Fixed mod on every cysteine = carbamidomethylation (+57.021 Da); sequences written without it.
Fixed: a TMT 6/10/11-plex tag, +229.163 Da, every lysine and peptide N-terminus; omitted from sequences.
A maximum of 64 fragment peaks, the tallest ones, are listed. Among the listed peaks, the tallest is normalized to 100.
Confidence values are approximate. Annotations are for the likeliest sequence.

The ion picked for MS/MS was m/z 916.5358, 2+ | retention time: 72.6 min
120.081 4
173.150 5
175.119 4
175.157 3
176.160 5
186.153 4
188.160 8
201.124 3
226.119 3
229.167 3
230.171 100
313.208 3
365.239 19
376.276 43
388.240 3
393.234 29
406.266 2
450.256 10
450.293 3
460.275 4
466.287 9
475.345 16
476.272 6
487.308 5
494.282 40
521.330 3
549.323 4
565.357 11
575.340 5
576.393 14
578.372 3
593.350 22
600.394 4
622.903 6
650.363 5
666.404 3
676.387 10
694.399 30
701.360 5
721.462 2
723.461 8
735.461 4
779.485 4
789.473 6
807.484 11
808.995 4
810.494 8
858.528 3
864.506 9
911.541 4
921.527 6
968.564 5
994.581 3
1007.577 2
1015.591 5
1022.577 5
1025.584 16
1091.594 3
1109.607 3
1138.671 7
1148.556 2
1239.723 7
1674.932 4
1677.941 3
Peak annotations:
376.276 → y1 +K
475.345 → y2 +V
576.393 → y3 +T
723.461 → y4 +F
810.494 → y5 +S
911.541 → y6 +T
968.564 → y7 +G
1025.584 → y8 +G
1138.671 → y9 +L
1239.723 → y10 +T
393.234 → b1 +Y
494.282 → b2 +T
593.350 → b3 +V
694.399 → b4 +T
807.484 → b5 +L
864.506 → b6 +G
921.527 → b7 +G
1022.577 → b8 +T
1109.607 → b9 +S
1007.577 → y8-H2O
476.272 → b2-H2O
575.340 → b3-H2O
676.387 → b4-H2O
789.473 → b5-H2O
1091.594 → b9-H2O
365.239 → a1
466.287 → a2
565.357 → a3
666.404 → a4
779.485 → a5
994.581 → a8
201.124 → internal-TV
120.081 → imm F
230.171 → whole tag
Potential peptides:
#1 YTVTLGGTSFTVK (very high, 99%)
Modified residues: only the fixed ones
Precursor error: +4.0 ppm
Explained intensity: 79%
Backbone bonds with an ion: 12 of 12
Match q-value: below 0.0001
Precursor neutral mass: 1831.057 Da
Order taken from the database: none

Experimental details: Sample from Mus musculus. The sample: material: skeletal muscle. Proteolytic enzyme: trypsin. Acquisition was done on Q Exactive HF.